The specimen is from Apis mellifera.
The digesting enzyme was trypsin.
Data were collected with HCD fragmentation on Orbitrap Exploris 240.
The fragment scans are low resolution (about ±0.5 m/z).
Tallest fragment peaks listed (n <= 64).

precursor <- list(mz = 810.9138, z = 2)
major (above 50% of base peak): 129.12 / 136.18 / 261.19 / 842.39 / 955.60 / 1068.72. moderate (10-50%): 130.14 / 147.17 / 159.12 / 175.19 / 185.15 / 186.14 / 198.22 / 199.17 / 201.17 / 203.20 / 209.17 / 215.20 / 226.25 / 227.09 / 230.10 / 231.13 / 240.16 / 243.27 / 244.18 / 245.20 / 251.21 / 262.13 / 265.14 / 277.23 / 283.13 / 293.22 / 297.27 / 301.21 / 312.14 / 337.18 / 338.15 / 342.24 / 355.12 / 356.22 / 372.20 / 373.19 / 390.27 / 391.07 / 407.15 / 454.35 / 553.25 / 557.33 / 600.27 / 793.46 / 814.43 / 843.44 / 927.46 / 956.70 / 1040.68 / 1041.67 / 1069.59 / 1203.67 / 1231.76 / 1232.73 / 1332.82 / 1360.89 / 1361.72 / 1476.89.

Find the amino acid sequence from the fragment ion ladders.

The precursor sits at m/z 810.9138 with charge 2+, so the neutral mass is 1619.813 Da.

Reading from the C-terminal end, the y series starts at water plus a proton (19.018):
y1 147.17: +128.15 = K/Q
y2 261.19: +114.02 = N
y3 390.27: +129.08 = E
y4 553.25: +162.98 = Y
Delta (MH+ - last y): 1067.57 = a stretch that the mass alone does not identify

The b ions, taken from the N-terminus, build up from a proton (1.007):
b(n) 342.24: +341.23 = a stretch that the mass alone does not identify
b(n) 600.27: +258.03 = possibly E + E
b(n) 842.39: +242.12 = a gap (could be E + L/I, or K/Q + N, in either order)
b(n) 955.60: +113.21 = L/I
b(n) 1068.72: +113.12 = L/I
b(n) 1231.76: +163.04 = Y
b(n) 1360.89: +129.13 = E
How far from the last b ion to MH+ minus water? 241.92 = a gap (could be E + L/I, or K/Q + N, in either order)

Combined: <341.23><258.03><242.12>LLYEN(K/Q). These steps give only the mass of each gap. Read L as L or I.

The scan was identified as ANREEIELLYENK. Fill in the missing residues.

ANR accounts for the 341.23 gap (calc. 341.181).
EE accounts for the 258.03 gap (calc. 258.085).
IE accounts for the 242.12 gap (calc. 242.127).
The peptide's calculated mass is 1619.816 Da.

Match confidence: 99%
Identified fragments:
| m/z | ion |
|---|---|
| 129.12 | y1-18 |
| 136.18 | imm. Y |
| 147.17 | y1 |
| 243.27 | y2-18 |
| 244.18 | y2-17 |
| 261.19 | y2 |
| 342.24 | b3 |
| 372.20 | y3-18 |
| 390.27 | y3 |
| 391.07 | y3 M+1 |
| 454.35 | b4-17 |
| 553.25 | y4 |
| 600.27 | b5 |
| 842.39 | b7 |
| 843.44 | b7 M+1 |
| 955.60 | b8 |
| 956.70 | b8 M+1 |
| 1068.72 | b9 |
| 1069.59 | b9 M+1 |
| 1231.76 | b10 |
| 1232.73 | b10 M+1 |
| 1360.89 | b11 |
| 1361.72 | b11 M+1 |